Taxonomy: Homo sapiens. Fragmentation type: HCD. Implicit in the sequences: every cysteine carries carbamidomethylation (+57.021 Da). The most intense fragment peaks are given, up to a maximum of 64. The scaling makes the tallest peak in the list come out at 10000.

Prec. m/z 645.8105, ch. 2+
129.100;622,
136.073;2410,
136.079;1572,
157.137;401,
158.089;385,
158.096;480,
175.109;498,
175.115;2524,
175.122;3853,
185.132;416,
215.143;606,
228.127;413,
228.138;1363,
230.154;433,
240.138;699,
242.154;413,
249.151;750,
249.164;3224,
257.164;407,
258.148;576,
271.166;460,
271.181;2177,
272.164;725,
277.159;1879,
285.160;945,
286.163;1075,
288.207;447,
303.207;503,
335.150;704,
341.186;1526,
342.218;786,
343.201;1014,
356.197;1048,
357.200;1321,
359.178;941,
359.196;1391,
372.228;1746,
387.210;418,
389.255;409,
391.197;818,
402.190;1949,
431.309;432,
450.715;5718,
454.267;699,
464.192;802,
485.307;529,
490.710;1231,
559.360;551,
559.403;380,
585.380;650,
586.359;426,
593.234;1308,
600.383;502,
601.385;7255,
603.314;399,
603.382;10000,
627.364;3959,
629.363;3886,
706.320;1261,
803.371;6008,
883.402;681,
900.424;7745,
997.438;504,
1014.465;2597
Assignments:
335.150,y2 +CR
464.192,y3 +E
593.234,y4 +E
706.320,y5 +I
803.371,y6 +P
402.190,y6(2+)
900.424,y7 +P
450.715,y7(2+)
1014.465,y8 +N
391.197,b3 +YLN
883.402,y7-NH3
997.438,y8-NH3
136.073,imm(Y)
Peptide: YLNPPIEECR
ID confidence: 0.99
Could also be: -
Theoretical neutral mass: 1289.6074 Da
Share of listed intensity explained: 32%
Backbone bonds with an ion: 7 of 9
Protein's organism: Homo sapiens
Observed mass: 1289.606 Da